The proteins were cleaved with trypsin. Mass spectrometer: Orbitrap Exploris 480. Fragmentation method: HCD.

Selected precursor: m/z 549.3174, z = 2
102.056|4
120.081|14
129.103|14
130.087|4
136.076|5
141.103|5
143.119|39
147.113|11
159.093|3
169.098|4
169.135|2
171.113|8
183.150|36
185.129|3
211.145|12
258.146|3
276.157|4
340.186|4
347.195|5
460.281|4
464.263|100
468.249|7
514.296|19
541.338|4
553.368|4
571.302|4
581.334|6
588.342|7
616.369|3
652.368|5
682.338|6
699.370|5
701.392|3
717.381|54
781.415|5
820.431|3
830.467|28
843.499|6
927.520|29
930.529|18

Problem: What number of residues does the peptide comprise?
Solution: Its length is 10 residues.

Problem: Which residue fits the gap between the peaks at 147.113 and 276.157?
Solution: It works out to 129.044, which fits glutamate (E) (residue mass 129.043).

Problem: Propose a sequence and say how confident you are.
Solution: GIPIEQLAEK
Confidence: very high, 99%
Competing matches: none found

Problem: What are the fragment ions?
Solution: 102.056: imm(E); 129.103: y1-18; 130.087: y1-17; 143.119: a2; 147.113: y1; 171.113: b2; 183.150: int(IP-28); 185.129: int(LA); 211.145: int(IP); 258.146: y2-18; 276.157: y2; 340.186: int(PIE); 347.195: y3; 460.281: y4; 464.263: y8(2+); 468.249: int(PIEQ); 581.334: int(PIEQL); 588.342: y5; 652.368: int(PIEQLA); 699.370: y6-18; 717.381: y6; 830.467: y7; 927.520: y8

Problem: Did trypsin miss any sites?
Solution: None.

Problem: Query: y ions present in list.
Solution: y1, y2, y3, y4, y5, y6, y7 and y8.